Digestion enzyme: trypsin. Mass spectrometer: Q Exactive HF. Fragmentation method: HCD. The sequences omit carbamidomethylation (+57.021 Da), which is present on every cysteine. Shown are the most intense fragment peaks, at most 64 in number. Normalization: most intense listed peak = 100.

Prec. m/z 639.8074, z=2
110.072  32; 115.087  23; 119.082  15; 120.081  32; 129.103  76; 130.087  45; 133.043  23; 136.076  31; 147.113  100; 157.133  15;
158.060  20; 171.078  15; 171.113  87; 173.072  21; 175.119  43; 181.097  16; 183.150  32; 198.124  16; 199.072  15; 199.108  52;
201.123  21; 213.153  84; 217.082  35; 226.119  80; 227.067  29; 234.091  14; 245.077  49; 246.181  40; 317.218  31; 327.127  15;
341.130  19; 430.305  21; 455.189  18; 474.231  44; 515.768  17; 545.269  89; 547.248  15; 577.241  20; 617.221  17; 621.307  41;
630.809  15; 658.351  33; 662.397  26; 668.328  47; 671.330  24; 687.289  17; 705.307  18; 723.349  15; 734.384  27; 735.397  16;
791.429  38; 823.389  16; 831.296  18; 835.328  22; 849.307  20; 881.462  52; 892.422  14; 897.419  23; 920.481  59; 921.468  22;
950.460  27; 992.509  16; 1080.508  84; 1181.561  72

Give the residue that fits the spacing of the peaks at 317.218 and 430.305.
The separation is 113.087, consistent with leucine or isoleucine (L/I) at residue mass 113.084.

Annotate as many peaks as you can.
{"147.113": "y1", "246.181": "y2", "317.218": "y3", "430.305": "y4", "662.397": "y6", "791.429": "y7", "920.481": "y8", "1080.508": "y9", "1181.561": "y10", "199.108": "b2", "617.221": "b5", "849.307": "b7", "129.103": "y1-H2O", "130.087": "y1-NH3", "181.097": "b2-H2O", "341.130": "b3-H2O", "831.296": "b7-H2O", "171.113": "a2", "630.809": "precursor-H2O^2", "133.043": "immonium C(cam)"}

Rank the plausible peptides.
PTCEETMLAVK
How sure: very high, 99%

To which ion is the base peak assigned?
You are looking at y1 at m/z 147.113, which corresponds to the last residue (K), charge 1+.